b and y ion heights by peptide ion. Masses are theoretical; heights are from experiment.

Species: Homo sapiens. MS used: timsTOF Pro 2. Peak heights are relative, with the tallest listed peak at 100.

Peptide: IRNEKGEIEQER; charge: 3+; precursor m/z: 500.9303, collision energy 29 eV
304.16	75	y2
349.70	57	b6 2+
414.22	83	b7 2+
432.22	76	y3
513.28	92	b4
561.26	100	y4
641.37	52	b5
674.35	78	y5
698.39	50	b6
803.39	56	y6
827.44	46	b7
860.41	59	y7
1069.56	24	b9

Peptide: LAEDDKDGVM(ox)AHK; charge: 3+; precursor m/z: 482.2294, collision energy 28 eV
502.24	90	y4
566.26	90	y10 2+
630.78	83	y11 2+
658.33	59	y6
666.30	100	y12 2+
773.36	77	y7
844.37	8	b8
1131.51	54	y10

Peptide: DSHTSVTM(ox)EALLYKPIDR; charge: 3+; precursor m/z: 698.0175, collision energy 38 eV
290.15	66	y2
340.13	15	b3
441.17	18	b4
500.28	46	y4
502.70	55	b9 2+
528.20	44	b5
538.22	100	b10 2+
594.76	45	b11 2+
609.35	18	y10 2+
627.27	90	b6
628.38	56	y5
682.87	70	y11 2+
791.44	55	y6
826.44	81	y14 2+
876.96	72	y15 2+
904.53	20	y7
1004.40	29	b9
1017.61	40	y8
1188.52	33	b11
1217.69	16	y10
1301.60	30	b12
1464.67	32	b13
1465.77	47	y12

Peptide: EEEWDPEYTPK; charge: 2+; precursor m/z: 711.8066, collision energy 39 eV
259.09	51	b2
345.21	78	y3
388.14	42	b3
508.28	52	y4
574.21	46	b4
637.32	5	y5
689.24	49	b5
734.37	100	y6
849.40	28	y7
1035.48	50	y8
1164.52	31	y9
1293.56	5	y10

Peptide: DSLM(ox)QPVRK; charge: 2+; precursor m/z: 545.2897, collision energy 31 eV
316.15	95	b3
402.28	69	y3
463.19	12	b4
499.34	85	y4
591.24	47	b5
627.39	100	y5
774.43	57	y6
887.51	34	y7
943.47	84	b8

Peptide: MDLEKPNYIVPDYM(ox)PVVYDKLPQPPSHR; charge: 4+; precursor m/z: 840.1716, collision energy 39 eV
360.16	48	b3
409.72	63	y7 2+
489.20	28	b4
496.23	91	b8 2+
552.77	49	b9 2+
593.32	28	y5
602.31	61	b10 2+
617.30	26	b5
650.83	42	b11 2+
714.35	92	b6
718.89	58	y12 2+
768.42	81	y13 2+
816.95	100	y14 2+
818.43	51	y7
863.40	58	b14 2+
931.51	36	y8
991.46	19	b8
1029.51	46	y17 2+
1059.61	51	y9
1078.04	70	y18 2+
1092.52	19	b18 2+
1104.54	51	b9
1127.57	37	y19 2+
1203.61	50	b10
1322.67	40	y22 2+
1578.75	23	b13
1632.89	33	y14

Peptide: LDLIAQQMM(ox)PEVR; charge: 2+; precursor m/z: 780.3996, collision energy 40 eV
229.12	11	b2
342.20	64	b3
403.23	15	y3
455.29	30	b4
500.28	49	y4
526.32	26	b5
647.32	29	y5
654.38	11	b6
778.36	54	y6
782.44	20	b7
906.42	37	y7
913.48	9	b8
1034.48	47	y8
1060.52	18	b9
1105.51	100	y9
1218.60	17	y10
1331.68	9	y11
1385.68	5	b12
1446.71	10	y12

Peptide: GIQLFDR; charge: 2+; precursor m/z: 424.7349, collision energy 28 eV
290.15	73	y2
299.17	59	b3
412.26	54	b4
437.21	70	y3
550.30	69	y4
678.36	100	y5

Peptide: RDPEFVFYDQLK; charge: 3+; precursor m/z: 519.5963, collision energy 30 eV
260.20	12	y2
272.14	45	b2
369.19	22	b3
388.26	44	y3
498.23	100	b4
503.28	68	y4
645.30	76	b5
649.30	29	b10 2+
666.35	71	y5
744.37	85	b6
813.41	70	y6
891.44	29	b7
912.48	15	y7
1059.55	10	y8